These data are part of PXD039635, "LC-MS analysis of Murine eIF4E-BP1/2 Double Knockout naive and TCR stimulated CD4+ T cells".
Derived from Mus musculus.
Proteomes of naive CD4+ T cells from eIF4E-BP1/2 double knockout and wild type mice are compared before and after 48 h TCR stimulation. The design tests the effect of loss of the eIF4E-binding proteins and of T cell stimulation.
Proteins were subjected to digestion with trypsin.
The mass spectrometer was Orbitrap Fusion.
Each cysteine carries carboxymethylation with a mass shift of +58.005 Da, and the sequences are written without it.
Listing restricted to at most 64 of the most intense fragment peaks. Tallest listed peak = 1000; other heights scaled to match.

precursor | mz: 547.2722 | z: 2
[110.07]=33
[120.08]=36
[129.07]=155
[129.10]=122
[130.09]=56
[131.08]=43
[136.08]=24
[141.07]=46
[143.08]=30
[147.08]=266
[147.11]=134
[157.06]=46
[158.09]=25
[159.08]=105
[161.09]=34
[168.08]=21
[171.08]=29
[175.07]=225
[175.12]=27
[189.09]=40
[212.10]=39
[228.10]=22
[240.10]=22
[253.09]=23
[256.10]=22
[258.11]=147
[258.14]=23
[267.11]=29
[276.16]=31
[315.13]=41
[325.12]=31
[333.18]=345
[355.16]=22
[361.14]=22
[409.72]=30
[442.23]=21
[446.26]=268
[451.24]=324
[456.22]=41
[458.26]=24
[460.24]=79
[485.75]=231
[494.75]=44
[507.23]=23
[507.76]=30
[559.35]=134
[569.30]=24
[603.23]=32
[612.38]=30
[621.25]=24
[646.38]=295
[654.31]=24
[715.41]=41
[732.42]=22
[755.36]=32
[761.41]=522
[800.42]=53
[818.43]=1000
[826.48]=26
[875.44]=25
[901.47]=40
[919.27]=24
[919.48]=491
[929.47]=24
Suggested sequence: SSTGN[Deamidated]SILGEK
Confidence: confident, 99%
Other possibilities: none in contention
Molecular formula: C44H76N12O20 | Monoisotopic mass: 1092.5299 Da | Bond coverage: 9 of 10 | Protein match: GTPase IMAP family member 4 (Gimap4, Q99JY3) | Location: 44-54 | Species: Mus musculus | Measured neutral mass: 1092.530 Da | Order taken from the database: none
Interpreted peaks:
129.10: y_1-H2O
130.09: y_1-NH3
131.08: internal TG-CO
141.07: internal TG-H2O
147.08: a_2
147.11: y_1
157.06: b_2-H2O
159.08: internal TG
161.09: internal ST-CO
171.08: internal ST-H2O
175.07: b_2
189.09: internal ST
258.11: b_3-H2O
276.16: y_2
315.13: b_4-H2O
333.18: y_3
361.14: internal STGN[Deamidated]
409.72: y_8 2+
446.26: y_4
451.24: y_9-H2O 2+
460.24: y_9 2+
494.75: y_10-H2O 2+
559.35: y_5
646.38: y_6
761.41: y_7
800.42: y_8-H2O
818.43: y_8
901.47: y_9-H2O
919.48: y_9